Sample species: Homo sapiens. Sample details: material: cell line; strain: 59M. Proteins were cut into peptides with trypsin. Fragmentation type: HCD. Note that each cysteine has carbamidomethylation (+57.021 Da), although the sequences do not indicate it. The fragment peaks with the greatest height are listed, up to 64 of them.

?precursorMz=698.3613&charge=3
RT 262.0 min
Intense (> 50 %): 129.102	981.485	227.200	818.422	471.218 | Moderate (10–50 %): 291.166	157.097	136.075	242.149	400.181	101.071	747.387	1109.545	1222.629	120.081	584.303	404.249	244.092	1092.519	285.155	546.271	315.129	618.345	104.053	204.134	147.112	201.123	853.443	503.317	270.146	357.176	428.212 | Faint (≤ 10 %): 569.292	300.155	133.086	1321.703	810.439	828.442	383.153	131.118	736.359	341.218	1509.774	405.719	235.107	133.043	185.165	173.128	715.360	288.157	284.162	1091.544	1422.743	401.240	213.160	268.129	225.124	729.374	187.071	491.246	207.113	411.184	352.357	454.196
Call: [+43.0058]-IQDALSTVLQYAEDVLSGK, almost certain, 99%
Theoretical neutral mass: 2092.0688 Da
Precursor mass error: -3.2 ppm
Measured neutral mass: 2092.062 Da
Marked peaks: 101.071 [immonium Q]; 129.102 [a1+]; 136.075 [immonium Y]; 147.112 [y1+]; 157.097 [b1+]; 173.128 [internal LS-CO]; 185.165 [internal VL-CO]; 187.071 [internal DA]; 201.123 [internal LS]; 204.134 [y2+]; 207.113 [internal YA-CO]; 213.160 [internal VL]; 235.107 [internal YA]; 242.149 [internal LQ]; 244.092 [internal QD]; 268.129 [b2-NH3+]; 270.146 [internal STV-H2O]; 285.155 [b2+]; 288.157 [internal STV]; 291.166 [y3+]; 300.155 [internal DAL]; 315.129 [internal QDA]; 341.218 [internal VLQ]; 383.153 [b3-NH3+]; 400.181 [b3+]; 401.240 [internal LSTV]; 404.249 [y4+]; 428.212 [internal QDAL]; 454.196 [b4-NH3+]; 471.218 [b4+]; 491.246 [y9++]; 503.317 [y5+]; 546.271 [y10-H2O++]; 584.303 [b5+]; 618.345 [y6+]; 729.374 [y7-H2O+]; 747.387 [y7+]; 818.422 [y8+]; 853.443 [b8-H2O+]; 981.485 [y9+]; 1091.544 [y10-H2O+]; 1092.519 [y10-NH3+]; 1109.545 [y10+]; 1222.629 [y11+]; 1321.703 [y12+]; 1422.743 [y13+]; 1509.774 [y14+]